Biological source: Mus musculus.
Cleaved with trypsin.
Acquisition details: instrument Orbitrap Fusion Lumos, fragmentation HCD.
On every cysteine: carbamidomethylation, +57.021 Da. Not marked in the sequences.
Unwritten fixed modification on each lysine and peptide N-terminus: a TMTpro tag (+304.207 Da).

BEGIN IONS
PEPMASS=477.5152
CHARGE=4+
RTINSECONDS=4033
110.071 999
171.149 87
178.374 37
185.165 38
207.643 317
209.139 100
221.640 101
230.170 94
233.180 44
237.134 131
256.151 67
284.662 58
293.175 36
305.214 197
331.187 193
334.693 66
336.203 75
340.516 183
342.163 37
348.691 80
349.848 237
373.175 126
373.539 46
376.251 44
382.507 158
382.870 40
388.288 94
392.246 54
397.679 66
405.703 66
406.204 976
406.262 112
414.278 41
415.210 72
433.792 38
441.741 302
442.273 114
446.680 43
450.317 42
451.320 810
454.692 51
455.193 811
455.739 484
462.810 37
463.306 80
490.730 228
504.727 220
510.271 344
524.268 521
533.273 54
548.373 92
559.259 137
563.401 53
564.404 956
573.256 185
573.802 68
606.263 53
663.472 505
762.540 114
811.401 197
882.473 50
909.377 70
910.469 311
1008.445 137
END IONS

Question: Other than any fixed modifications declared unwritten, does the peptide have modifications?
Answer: Yes, namely phosphorylation on S2.

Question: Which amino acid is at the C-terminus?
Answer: K, lysine.

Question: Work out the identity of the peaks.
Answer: imm. H 110.071; b5-98^2+ 406.204; y2 564.404; b5^2+ 455.193; y1 451.320; b7-98^2+ 524.268; y3 663.472; b6-98^2+ 455.739; b6-98 910.469; b6^2+ 504.727; b5-98 811.401; cleaved tag 305.214; b7^2+ 573.256; b7^3+ 382.507; b6 1008.445; int(VH) 237.134; y4 762.540; b1 442.273; b1^2+ 221.640; int(VH-28) 209.139; b4-98^2+ 348.691; int(VHV) 336.203; b5 909.377; b8-98^2+ 573.802; b2-98^2+ 256.151; b4^2+ 397.679; b3-98^2+ 284.662; b5-17^2+ 446.680; a1 414.278

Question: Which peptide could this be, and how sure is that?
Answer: HS[+79.9663]GQDVHVVLK
Probability correct: 99%

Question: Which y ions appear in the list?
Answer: y1, y2, y3 and y4.

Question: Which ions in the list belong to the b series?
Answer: b1, b4, b5, b6 and b7.

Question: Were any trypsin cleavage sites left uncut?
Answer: Missed sites: 0.